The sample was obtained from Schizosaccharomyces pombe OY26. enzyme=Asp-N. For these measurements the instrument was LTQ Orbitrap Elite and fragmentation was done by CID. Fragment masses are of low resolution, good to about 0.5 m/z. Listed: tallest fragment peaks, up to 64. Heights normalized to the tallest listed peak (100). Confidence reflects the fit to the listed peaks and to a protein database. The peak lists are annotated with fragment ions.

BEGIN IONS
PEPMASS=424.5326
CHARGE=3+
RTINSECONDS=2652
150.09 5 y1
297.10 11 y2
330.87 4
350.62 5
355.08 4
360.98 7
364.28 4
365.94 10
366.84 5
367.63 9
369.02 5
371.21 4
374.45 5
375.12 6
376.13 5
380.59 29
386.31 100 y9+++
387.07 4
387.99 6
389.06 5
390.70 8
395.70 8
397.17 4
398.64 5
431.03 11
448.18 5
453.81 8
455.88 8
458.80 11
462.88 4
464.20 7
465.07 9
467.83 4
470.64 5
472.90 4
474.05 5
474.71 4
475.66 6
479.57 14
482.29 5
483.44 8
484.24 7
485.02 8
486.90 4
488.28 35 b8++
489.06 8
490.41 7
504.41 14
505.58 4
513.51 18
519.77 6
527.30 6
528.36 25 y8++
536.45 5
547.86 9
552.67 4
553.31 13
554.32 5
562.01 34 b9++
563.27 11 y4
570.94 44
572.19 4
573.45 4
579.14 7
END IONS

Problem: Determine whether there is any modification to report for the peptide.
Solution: No, none to report.

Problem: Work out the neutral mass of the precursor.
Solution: From (m/z − 1.00728) × 3 we get 1270.576 Da.

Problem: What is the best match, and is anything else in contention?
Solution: DTKINHEHFM
Estimated confidence: firm, 99%

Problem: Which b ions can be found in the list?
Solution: b8 and b9.